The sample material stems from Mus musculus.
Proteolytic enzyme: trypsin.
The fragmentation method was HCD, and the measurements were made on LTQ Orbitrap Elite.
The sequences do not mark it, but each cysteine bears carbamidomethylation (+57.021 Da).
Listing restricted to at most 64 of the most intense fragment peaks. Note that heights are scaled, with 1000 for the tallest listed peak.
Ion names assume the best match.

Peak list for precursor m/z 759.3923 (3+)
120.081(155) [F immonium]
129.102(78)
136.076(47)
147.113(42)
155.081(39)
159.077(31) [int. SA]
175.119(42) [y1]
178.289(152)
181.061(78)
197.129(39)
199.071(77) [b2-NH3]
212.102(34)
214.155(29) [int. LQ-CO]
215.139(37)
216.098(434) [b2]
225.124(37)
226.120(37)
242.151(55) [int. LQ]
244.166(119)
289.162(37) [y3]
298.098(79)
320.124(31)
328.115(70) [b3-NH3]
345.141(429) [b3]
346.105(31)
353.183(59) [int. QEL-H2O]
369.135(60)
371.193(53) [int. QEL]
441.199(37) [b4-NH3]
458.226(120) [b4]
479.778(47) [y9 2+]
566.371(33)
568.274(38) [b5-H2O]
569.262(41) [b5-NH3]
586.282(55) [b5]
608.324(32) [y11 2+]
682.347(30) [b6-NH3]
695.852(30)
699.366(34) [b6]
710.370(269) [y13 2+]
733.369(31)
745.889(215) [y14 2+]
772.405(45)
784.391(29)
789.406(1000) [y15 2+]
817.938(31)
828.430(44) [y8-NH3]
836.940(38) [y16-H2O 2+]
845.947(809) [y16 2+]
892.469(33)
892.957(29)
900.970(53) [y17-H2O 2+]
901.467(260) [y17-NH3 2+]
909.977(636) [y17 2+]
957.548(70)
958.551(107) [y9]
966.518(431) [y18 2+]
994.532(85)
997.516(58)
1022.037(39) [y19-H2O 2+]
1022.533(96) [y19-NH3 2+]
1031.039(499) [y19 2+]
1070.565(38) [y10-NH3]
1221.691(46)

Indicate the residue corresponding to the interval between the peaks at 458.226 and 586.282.
The residue matching the gap of 128.056 is glutamine (Q), residue mass 128.059.

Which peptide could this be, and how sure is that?
SQELQISAGFQELSLAERGGR, probability 0.99